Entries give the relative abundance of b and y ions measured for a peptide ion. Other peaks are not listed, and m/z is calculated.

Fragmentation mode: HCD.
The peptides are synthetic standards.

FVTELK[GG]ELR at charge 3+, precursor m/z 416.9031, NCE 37
175.119,529 "y1"
247.144,140 "b2"
288.203,390 "y2"
348.192,20 "b3"
386.737,30 "y5^2"
417.246,999 "y3"
477.234,10 "b4"
659.383,350 "y4"
772.468,410 "y5"
901.510,130 "y6"
1002.558,50 "y7"

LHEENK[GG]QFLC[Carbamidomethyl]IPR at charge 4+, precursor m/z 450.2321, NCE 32
136.589,30 "y2^2"
175.119,310 "y1"
251.150,280 "b2"
272.172,999 "y2"
273.147,20 "y4^2"
312.143,10 "b5^2"
329.689,20 "y5^2"
380.193,120 "b3"
385.256,290 "y3"
403.223,20 "y6^2"
433.212,110 "b6^2"
497.241,90 "b7^2"
509.235,70 "b4"
545.286,889 "y4"
570.775,90 "b8^2"
623.278,110 "b5"
627.317,30 "b9^2"
658.370,110 "y5"
805.439,30 "y6"
865.416,40 "b6"
993.475,40 "b7"

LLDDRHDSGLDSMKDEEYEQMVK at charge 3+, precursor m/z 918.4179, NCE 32
147.113,719 "y1"
227.175,150 "b2"
246.181,509 "y2"
342.202,60 "b3"
377.222,350 "y3"
505.239,310 "b9^2"
505.280,180 "y4"
561.781,190 "b10^2"
613.330,200 "b5"
619.294,999 "b11^2"
634.323,200 "y5"
649.800,340 "y10^2"
662.810,619 "b12^2"
715.321,100 "y11^2"
728.330,120 "b13^2"
758.837,210 "y12^2"
792.378,210 "b14^2"
797.386,340 "y6"
849.891,260 "b15^2"
865.416,719 "b7"
914.413,290 "b16^2"
926.429,190 "y7"
944.919,120 "y16^2"
952.448,110 "b8"
978.934,350 "b17^2"
1009.470,180 "b9"
1055.471,390 "y8"
1060.465,300 "b18^2"
1122.554,230 "b10"
1124.987,500 "b19^2"
1170.498,809 "y9"
1189.016,470 "b20^2"
1237.581,829 "b11"
1254.536,220 "b21^2"
1264.039,60 "y21^2"
1298.593,350 "y10"
1304.071,100 "b22^2"
1324.613,140 "b12"
1429.634,120 "y11"
1455.653,270 "b13"
1516.666,70 "y12"

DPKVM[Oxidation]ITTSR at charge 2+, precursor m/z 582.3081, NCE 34
175.119,40 "y1"
213.087,30 "b2"
341.182,40 "b3"
363.199,20 "y3"
440.250,30 "b4"
464.246,60 "y4"
476.268,170 "y8^2"
524.795,999 "y9^2"
577.330,50 "y5"
724.366,100 "y6"
823.434,120 "y7"
951.529,20 "y8"

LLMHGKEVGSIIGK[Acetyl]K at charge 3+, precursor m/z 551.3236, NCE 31
147.113,230 "y1"
227.175,450 "b2"
317.218,220 "y2"
374.240,719 "y3"
405.221,40 "b7^2"
454.755,190 "b8^2"
483.265,40 "b9^2"
487.324,919 "y4"
495.275,80 "b4"
526.781,120 "b10^2"
579.348,250 "y11^2"
583.324,60 "b11^2"
600.408,220 "y5"
647.878,899 "y12^2"
680.391,40 "b6"
687.440,260 "y6"
713.398,999 "y13^2"
744.461,639 "y7"
769.940,280 "y14^2"
809.434,70 "b7"
843.530,140 "y8"
908.502,100 "b8"
965.524,40 "b9"
972.572,140 "y9"
1052.556,120 "b10"
1157.689,160 "y11"

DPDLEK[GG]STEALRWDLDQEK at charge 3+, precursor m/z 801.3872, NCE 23
147.113,148 "y1"
213.087,74 "b2"
328.114,444 "b3"
404.214,148 "y3"
441.198,222 "b4"
545.270,74 "y8^2"
570.241,185 "b5"
632.325,148 "y5"
637.330,148 "y10^2"
701.852,111 "y11^2"
735.365,74 "b12^2"
752.376,185 "y12^2"
795.892,555 "y13^2"
812.378,111 "b6"
828.405,74 "b13^2"
899.411,74 "b7"
916.961,592 "y14^2"
942.460,74 "b15^2"
981.482,999 "y15^2"
999.974,111 "b16^2"
1000.458,148 "b8"
1038.024,444 "y16^2"
1095.537,370 "y17^2"
1128.524,74 "b18^2"

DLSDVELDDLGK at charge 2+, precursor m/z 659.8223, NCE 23
147.113,30 "y1"
204.134,90 "y2"
229.118,450 "b2"
316.150,120 "b3"
317.218,40 "y3"
431.177,220 "b4"
432.245,50 "y4"
444.737,30 "y8^2"
502.251,80 "y9^2"
530.246,150 "b5"
545.767,110 "y10^2"
547.272,130 "y5"
602.309,20 "y11^2"
659.288,70 "b6"
660.356,999 "y6"
772.372,40 "b7"
789.399,460 "y7"
887.399,10 "b8"
888.467,150 "y8"
1003.494,180 "y9"
1090.526,519 "y10"
1115.510,10 "b10"

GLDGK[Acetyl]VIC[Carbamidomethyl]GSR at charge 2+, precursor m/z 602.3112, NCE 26
171.113,220 "b2"
175.119,60 "y1"
262.151,30 "y2"
286.140,130 "b3"
319.172,240 "y3"
343.161,320 "b4"
431.234,70 "y7^2"
459.745,40 "y8^2"
479.203,549 "y4"
513.267,170 "b5"
517.258,90 "y9^2"
573.800,30 "y10^2"
592.287,919 "y5"
612.335,150 "b6"
691.356,999 "y6"
725.419,60 "b7"
861.461,140 "y7"
885.450,30 "b8"
918.483,330 "y8"
1033.510,380 "y9"

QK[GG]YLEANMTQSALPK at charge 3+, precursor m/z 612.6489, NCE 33
147.113,240 "y1"
244.166,999 "y2"
357.250,130 "y3"
371.204,40 "b2"
388.701,20 "b5^2"
428.287,80 "y4"
481.241,70 "b7^2"
515.319,300 "y5"
534.267,80 "b3"
597.285,30 "b9^2"
643.377,430 "y6"
647.351,60 "b4"
744.425,669 "y7"
776.394,120 "b5"
847.431,130 "b6"
875.466,180 "y8"
961.474,160 "b7"
989.508,70 "y9"